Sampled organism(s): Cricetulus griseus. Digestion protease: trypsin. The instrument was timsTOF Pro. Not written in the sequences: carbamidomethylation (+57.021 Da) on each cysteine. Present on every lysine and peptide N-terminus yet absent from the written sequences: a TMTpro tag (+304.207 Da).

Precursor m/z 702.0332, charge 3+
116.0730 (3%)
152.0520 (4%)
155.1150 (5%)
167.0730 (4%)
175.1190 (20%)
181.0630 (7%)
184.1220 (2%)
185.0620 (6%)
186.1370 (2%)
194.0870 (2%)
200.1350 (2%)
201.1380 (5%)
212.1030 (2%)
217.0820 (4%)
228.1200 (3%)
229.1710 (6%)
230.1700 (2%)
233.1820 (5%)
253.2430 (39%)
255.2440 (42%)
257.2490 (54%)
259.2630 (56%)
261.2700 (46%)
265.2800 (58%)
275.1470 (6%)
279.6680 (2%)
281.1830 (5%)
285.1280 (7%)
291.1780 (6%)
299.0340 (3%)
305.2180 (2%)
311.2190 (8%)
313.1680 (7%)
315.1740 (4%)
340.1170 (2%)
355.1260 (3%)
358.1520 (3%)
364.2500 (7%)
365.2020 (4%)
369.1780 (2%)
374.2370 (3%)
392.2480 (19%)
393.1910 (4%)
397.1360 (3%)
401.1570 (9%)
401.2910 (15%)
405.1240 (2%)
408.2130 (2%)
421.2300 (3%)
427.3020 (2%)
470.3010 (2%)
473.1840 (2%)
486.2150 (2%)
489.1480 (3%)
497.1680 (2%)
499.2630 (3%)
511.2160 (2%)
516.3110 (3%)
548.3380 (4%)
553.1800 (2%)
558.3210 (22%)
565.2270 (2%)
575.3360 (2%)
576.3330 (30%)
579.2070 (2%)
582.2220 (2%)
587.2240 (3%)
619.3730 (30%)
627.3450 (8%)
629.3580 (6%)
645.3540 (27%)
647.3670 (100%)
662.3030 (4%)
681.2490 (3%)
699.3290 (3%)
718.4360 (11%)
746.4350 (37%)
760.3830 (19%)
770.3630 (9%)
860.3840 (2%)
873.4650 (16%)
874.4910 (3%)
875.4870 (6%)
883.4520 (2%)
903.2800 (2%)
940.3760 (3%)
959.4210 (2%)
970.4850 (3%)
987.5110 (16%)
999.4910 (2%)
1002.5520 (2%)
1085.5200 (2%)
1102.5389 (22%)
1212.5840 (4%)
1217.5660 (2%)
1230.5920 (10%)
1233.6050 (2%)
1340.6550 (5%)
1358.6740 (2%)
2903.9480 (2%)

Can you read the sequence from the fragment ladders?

Precursor record: m/z 702.0332 | charge 3+ | neutral mass 2103.078 Da.

The y series is read from the C-terminus and starts from water plus a proton (19.018):
y1 175.1190: +156.1012 = R
y3 401.2910: +226.1720 = maybe L/I + L/I
y4 516.3110: +115.0200 = D
y5 645.3540: +129.0430 = E
y6 760.3830: +115.0290 = D
y7 873.4650: +113.0820 = L/I
y8 987.5110: +114.0460 = N
y9 1102.5389: +115.0279 = D
y10 1230.5920: +128.0531 = Q
What remains between the final y ion and the whole peptide (MH+)? 873.49 = a stretch that the mass alone does not identify

b ladder, read from the N-terminal end, beginning with a proton (1.007):
b1 392.2480: +391.2407 = S with the terminal +304.21
b3 576.3330: +184.0850 = a mass that would fit P + S
b4 647.3670: +71.0340 = A
b5 746.4350: +99.0680 = V
b6 874.4910: +128.0560 = Q
b7 1002.5520: +128.0610 = Q

Partial sequence: S(184.0850 Da)AVQQDNLDED(226.1720 Da)R. Leu and Ile weigh the same, so both are written L.

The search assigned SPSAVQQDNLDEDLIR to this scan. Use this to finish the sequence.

Gap 184.0850 -> PS (184.085)
Gap 226.1720 -> LI (226.168)
The peptide's calculated mass is 2103.077 Da.

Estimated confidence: 0.99
Fragment assignments:
ion	m/z
y(1)	175.1190
a(1)	364.2500
b(1)	392.2480
y(3)	401.2910
internal LDED	473.1840
y(4)	516.3110
a(3)	548.3380
b(3)-H2O	558.3210
b(3)	576.3330
a(4)	619.3730
y(5)-H2O	627.3450
b(4)-H2O	629.3580
y(5)	645.3540
b(4)	647.3670
a(5)	718.4360
b(5)	746.4350
y(6)	760.3830
y(7)	873.4650
b(6)	874.4910
y(8)-NH3	970.4850
y(8)	987.5110
b(7)	1002.5520
y(9)-NH3	1085.5200
y(9)	1102.5389
y(10)-H2O	1212.5840
y(10)	1230.5920
y(11)-H2O	1340.6550